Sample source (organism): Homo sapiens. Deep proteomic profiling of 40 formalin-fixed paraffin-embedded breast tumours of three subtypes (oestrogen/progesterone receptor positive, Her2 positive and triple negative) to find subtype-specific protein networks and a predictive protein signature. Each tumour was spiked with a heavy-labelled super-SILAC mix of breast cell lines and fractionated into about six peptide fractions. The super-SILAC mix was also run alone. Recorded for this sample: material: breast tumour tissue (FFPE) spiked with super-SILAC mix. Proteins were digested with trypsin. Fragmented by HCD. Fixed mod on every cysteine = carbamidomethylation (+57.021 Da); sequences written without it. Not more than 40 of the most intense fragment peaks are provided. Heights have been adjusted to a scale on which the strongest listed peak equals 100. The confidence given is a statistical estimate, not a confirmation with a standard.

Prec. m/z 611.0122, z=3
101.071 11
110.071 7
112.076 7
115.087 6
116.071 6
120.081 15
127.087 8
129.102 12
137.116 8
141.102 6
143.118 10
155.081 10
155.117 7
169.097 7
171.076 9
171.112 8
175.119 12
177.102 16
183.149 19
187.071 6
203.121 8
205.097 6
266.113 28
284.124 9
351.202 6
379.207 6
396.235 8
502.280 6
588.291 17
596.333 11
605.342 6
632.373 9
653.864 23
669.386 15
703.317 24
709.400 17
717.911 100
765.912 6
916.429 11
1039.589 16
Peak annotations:
- y1-H2O, 129.102
- b2, 187.071
- b3-H2O, 266.113
- b3, 284.124
- int(PAAR), 396.235
- y13(2+), 669.386
- y14-NH3(2+), 709.400
- y14(2+), 717.911
- y10, 1039.589
Putative IDs:
1. EGPLPAARPAGATLERPK [90%]
Formula: C80H135N25O24; Precursor error: +2.0 ppm; Taxon: Homo sapiens; Order not shown by the fragments: E1-G2, A6-R8, P9-K18